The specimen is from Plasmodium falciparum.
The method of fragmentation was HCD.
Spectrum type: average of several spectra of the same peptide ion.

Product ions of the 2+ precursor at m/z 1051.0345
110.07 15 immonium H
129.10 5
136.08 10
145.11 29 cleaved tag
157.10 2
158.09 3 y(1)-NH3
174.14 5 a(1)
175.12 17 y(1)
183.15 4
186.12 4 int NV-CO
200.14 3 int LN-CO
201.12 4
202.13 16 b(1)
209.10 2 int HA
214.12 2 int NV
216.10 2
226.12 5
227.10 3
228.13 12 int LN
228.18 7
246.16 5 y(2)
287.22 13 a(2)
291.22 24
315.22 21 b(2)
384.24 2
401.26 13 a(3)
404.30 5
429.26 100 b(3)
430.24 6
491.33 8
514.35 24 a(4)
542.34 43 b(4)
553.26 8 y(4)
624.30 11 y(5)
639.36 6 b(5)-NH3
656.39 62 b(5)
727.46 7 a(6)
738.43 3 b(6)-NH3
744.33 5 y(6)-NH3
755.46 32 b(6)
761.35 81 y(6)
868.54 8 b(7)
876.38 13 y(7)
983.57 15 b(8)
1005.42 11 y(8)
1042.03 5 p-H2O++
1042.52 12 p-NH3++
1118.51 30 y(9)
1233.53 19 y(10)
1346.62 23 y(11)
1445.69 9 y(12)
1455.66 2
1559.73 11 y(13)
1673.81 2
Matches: {"(itraq4)-GLNINVLDIEDHAC(cam)FAR": "99%"}
Mods: an iTRAQ 4-plex tag on the N-terminus and carbamidomethylation on C14
Monoisotopic mass: 2100.0544 Da
Explained intensity: 88%